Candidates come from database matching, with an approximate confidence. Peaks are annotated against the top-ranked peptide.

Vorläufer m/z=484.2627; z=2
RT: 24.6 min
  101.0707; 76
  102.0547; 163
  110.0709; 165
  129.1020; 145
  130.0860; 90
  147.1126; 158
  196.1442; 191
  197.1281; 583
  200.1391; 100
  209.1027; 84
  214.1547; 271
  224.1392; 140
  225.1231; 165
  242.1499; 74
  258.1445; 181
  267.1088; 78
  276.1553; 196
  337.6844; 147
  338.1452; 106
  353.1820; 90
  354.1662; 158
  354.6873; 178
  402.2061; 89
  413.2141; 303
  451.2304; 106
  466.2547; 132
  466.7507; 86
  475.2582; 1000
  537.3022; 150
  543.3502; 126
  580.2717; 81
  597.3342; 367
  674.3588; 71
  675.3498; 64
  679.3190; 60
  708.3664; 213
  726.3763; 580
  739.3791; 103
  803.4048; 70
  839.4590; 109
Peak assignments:
475.2582	p-H2O²⁺
726.3763	y6
597.3342	y5
413.2141	y3
214.1547	a2
708.3664	y6-H2O
276.1553	y2
258.1445	y2-H2O
354.6873	y6-H2O²⁺
225.1231	b2-NH3
110.0709	H immonium
102.0547	E immonium
354.1662	b3-NH3
147.1126	y1
537.3022	b5-H2O
337.6844	b6-H2O²⁺
129.1020	y1-H2O
224.1392	b2-H2O
839.4590	y7
338.1452	int. AHE
451.2304	int. EIAH
353.1820	b3-H2O
130.0860	y1-NH3
402.2061	b7-H2O²⁺
209.1027	int. AH
267.1088	int. HE
101.0707	a1
242.1499	b2
674.3588	b6-H2O
803.4048	b7-H2O
675.3498	b6-NH3
Top hit: QLEIAHEK (confidence 99%)
Mods: none; Chemical formula: C42H70N12O14; Calculated monoisotopic mass: 966.5134 Da; Error: -2.7 ppm; Intensity explained: 80%; Bond coverage: 6 of 7; Organism: Homo sapiens; Measured neutral mass: 966.511 Da; Residues the ladder does not order: I4-A5

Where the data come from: Species sampled: Homo sapiens. Recorded for this sample: material: retinal pigment epithelium, organelle-enriched fraction; clinical group: early AMD (Minnesota Grading System stage 2). Proteins were cut into peptides with trypsin. MS instrument: Orbitrap Fusion Lumos.